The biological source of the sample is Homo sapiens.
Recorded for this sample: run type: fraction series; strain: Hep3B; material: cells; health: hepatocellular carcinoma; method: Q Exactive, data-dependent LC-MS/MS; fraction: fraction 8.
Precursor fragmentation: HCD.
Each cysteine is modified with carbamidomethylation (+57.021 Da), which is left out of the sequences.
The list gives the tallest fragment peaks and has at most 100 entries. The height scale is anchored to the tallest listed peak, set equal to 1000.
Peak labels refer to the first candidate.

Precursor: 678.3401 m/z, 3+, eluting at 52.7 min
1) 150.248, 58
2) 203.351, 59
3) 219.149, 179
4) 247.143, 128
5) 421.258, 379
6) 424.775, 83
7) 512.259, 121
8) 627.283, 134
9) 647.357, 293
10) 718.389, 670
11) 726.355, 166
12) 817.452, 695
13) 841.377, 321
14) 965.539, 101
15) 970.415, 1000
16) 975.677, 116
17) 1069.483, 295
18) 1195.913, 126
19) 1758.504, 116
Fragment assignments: 219.149 = internal VF-CO, 247.143 = internal VF, 421.258 = b4, 512.259 = y4, 627.283 = y5, 647.357 = b6, 718.389 = b7, 726.355 = y6, 817.452 = b8, 841.377 = y7, 970.415 = y8, 1069.483 = y9
Plausible peptides: {"HLGIPEAVFVEDVDSFMK": "99%"}
Elemental formula: C93H141N21O28S
Share of listed intensity explained: 87%
Protein match: Prefoldin subunit 3 (VBP1, P61758)
Protein's organism: Homo sapiens